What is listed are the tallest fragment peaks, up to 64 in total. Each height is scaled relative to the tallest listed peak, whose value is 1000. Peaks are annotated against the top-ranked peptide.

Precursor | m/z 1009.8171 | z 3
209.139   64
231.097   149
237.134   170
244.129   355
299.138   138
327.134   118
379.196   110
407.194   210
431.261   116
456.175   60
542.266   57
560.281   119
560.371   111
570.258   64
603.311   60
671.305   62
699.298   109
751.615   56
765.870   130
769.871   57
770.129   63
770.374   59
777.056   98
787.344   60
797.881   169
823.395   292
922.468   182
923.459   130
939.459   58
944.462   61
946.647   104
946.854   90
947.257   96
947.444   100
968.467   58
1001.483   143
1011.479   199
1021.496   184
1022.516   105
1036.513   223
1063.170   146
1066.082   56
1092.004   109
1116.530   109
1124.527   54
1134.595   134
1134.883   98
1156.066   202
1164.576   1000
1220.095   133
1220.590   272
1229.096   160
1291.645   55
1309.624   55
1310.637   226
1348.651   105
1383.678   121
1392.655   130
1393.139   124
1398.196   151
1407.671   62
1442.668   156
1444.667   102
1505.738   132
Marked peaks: y4 = 431.261 | y6 = 603.311 | y8 = 823.395 | y9 = 922.468 | y22^2 = 1164.576 | y23^2 = 1229.096 | y24^2 = 1310.637 | b3 = 244.129 | b4 = 407.194 | b5 = 570.258 | b6 = 699.298 | y22-NH3^2 = 1156.066 | y23-H2O^2 = 1220.095 | y23-NH3^2 = 1220.590 | a4 = 379.196 | a6 = 671.305 | int YY-CO = 299.138 | int YY = 327.134 | int YYE = 456.175
Likeliest peptide: SGVYYEPSC(cam)TQNVNHGVLVVGYGDLNGK as its M+1 isotope, 0.90
PTMs: carbamidomethylation on C9
Elemental formula: C132H200N36O44S
Matched intensity: 45%
From protein: Cathepsin S (CTSS, P25774)
Position in protein: 264-291
Organism: Homo sapiens
Residues the ladder does not order: S1-V3, P7-V19, G21-Y22, G23-D24, L25-K28

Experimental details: The sample material stems from Homo sapiens. Conditions of this sample: strain: NB4; material: cells; medium: RPMI-1640; method: label-free nanoLC-MS/MS, Q Exactive, Top10 HCD. The enzyme used for digestion was trypsin. Acquired with HCD fragmentation.